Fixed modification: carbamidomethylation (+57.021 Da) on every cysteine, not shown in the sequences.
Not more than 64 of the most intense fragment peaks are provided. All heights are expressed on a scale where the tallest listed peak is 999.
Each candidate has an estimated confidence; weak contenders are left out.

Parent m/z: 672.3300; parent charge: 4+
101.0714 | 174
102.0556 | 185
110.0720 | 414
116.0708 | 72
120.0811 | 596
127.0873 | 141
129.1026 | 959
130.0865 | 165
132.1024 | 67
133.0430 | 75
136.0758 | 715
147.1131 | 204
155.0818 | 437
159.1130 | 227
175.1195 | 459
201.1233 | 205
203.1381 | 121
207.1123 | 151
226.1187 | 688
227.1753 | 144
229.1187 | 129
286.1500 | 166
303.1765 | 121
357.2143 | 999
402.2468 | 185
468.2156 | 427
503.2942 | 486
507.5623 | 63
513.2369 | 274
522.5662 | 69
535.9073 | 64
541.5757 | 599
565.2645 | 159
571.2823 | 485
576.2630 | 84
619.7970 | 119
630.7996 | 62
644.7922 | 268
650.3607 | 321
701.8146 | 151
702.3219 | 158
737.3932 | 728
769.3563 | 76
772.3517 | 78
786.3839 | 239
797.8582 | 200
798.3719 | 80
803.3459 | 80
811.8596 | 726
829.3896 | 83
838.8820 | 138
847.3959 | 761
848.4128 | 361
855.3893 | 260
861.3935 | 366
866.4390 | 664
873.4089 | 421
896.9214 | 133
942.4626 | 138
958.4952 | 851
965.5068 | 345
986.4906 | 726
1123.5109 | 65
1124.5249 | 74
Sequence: RAEVDTYCRHNYGVVESFTVQR (probable, 90%)
Modifications: only the fixed ones; Elemental formula: C115H176N36O37S; Monoisotopic mass: 2685.2718 Da; Mass error: +7.1 ppm; Matched intensity: 51%; Bonds covered: 14 of 21; Residues the ladder does not order: R1-D5, T6-R9
Annotated peaks:
ion	m/z
imm. Q	101.0714
imm. E	102.0556
imm. H	110.0720
imm. F	120.0811
imm. C(cam)	133.0430
imm. Y	136.0758
y1	175.1195
int. TV	201.1233
int. EV	229.1187
b5^2	286.1500
y2	303.1765
y3	402.2468
b11^3	468.2156
y4	503.2942
b12^3	522.5662
b13^3	541.5757
b5	571.2823
b9^2	576.2630
b10^2	644.7922
y5	650.3607
b11^2	701.8146
b11^2 13C	702.3219
y6	737.3932
b13-NH3^2	803.3459
b13^2	811.8596
y7-H2O	848.4128
b14^2	861.3935
y7	866.4390
y8	965.5068

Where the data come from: The analysed material came from Homo sapiens. Experimental condition: material: peripheral blood mononuclear cells; treatment: inflammatory stimulation; extract: cytoplasmic protein fraction; method: Q Exactive, shotgun LC-MS/MS. Which fragmentation method? HCD.